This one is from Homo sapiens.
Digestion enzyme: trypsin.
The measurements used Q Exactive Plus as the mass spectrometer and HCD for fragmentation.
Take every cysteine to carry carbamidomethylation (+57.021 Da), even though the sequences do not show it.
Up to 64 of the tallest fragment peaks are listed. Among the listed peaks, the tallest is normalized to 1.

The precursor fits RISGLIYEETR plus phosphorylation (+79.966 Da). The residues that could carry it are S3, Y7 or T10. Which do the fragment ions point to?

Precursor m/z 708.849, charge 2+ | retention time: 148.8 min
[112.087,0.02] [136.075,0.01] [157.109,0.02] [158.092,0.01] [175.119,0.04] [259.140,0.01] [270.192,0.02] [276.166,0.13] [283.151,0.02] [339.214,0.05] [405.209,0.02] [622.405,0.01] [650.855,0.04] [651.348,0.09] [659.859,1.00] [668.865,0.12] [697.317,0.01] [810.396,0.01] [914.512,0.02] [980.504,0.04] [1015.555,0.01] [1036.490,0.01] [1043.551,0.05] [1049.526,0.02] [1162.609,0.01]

With the modification at S3, the peptide reads RIS[Phospho]GLIYEETR. Take y5 at 697.317, y6 at 810.396 and y8 at 980.504: this evidence fits S3 and not Y7. Take y2 at 276.166, y3 at 405.209 and y8 at 980.504: this evidence fits S3 and not T10.

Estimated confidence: 0.99
Assigned peaks: imm. R-NH3 at 112.087, imm. Y at 136.075, y1-H2O at 157.109, y1-NH3 at 158.092, y1 at 175.119, y2-NH3 at 259.140, b2 at 270.192, y2 at 276.166, b3-H3PO4 at 339.214, y3 at 405.209, b6-H3PO4 at 622.405, p-H3PO4++ at 659.859, y5 at 697.317, y6 at 810.396, b8-H3PO4 at 914.512, y8 at 980.504, b9-H3PO4 at 1043.551, y9-H3PO4 at 1049.526, y10-H3PO4 at 1162.609